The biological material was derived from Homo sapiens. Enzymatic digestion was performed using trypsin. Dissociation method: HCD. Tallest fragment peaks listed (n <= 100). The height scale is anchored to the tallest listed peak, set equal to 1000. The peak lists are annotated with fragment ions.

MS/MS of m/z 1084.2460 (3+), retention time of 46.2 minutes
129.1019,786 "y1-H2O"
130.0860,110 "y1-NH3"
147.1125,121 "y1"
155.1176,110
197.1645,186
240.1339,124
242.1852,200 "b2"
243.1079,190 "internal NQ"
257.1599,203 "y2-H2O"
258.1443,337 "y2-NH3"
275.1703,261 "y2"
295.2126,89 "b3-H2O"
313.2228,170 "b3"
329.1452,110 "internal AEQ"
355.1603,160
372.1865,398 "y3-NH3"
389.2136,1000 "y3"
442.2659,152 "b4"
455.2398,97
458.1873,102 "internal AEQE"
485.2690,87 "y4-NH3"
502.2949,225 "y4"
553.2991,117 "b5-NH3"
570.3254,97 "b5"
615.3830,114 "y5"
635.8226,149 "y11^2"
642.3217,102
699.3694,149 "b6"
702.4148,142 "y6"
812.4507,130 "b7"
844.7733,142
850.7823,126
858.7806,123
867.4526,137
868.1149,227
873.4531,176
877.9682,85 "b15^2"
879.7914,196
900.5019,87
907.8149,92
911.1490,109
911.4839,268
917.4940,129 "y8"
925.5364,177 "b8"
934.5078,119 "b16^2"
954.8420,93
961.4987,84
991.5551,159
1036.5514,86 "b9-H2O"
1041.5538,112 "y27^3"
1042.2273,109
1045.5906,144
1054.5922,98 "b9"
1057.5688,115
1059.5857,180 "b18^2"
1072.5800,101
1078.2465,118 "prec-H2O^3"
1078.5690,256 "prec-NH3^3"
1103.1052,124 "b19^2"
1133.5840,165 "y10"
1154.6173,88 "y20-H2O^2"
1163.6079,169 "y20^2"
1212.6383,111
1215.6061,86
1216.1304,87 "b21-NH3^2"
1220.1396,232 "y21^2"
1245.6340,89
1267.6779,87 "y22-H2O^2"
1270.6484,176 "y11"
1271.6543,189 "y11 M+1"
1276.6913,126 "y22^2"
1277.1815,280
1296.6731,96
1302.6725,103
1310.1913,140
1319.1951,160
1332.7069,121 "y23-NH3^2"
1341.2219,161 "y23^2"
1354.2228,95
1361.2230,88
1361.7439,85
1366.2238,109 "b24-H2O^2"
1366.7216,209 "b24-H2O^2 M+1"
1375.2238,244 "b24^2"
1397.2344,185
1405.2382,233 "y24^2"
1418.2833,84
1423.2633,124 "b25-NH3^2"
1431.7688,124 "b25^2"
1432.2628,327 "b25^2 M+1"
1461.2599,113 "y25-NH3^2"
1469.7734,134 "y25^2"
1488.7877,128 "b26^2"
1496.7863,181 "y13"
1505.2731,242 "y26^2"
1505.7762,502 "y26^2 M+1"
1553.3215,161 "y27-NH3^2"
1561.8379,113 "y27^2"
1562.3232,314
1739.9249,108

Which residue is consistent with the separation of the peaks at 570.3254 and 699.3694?
The step is 129.0440; glutamate (E) has residue mass 129.0426 and matches it.

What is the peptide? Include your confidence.
1. KLAEQELIETSERVQLLHSQ[Deamidated]NTSLINQK - 0.85
2. KLAEQELIETSERVQLLHSQN[Deamidated]TSLINQK - 0.15